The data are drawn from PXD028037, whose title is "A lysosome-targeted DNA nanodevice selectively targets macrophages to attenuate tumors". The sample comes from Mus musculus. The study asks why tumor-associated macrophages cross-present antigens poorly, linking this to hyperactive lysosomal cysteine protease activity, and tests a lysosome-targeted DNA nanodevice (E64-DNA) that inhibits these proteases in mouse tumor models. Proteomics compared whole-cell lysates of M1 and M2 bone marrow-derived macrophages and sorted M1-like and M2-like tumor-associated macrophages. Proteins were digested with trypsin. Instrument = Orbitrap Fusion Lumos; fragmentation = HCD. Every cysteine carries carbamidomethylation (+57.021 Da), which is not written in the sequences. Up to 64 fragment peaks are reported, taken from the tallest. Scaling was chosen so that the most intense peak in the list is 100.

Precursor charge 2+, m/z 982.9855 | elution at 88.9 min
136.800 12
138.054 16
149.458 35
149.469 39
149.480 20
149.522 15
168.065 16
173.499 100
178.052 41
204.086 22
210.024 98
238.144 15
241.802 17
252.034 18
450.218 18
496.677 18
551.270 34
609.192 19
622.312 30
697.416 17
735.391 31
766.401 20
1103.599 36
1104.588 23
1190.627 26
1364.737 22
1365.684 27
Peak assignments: 450.218 y4 | 551.270 y5 +T | 622.312 y6 +A | 735.391 y7 +L | 1103.599 y11 | 1190.627 y12 +S
Candidates, best first:
- LTAEADSSSPTGILATSESK (confidence 0.90)
Formula: C81H137N21O35; Error: -1.1 ppm; Bond coverage: 6 of 19; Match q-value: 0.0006; Source protein: Shootin-1 (Shtn1, Q8K2Q9); Observed mass: 1963.956 Da; Residues the ladder does not order: L1-S8, P10-I13, S17-K20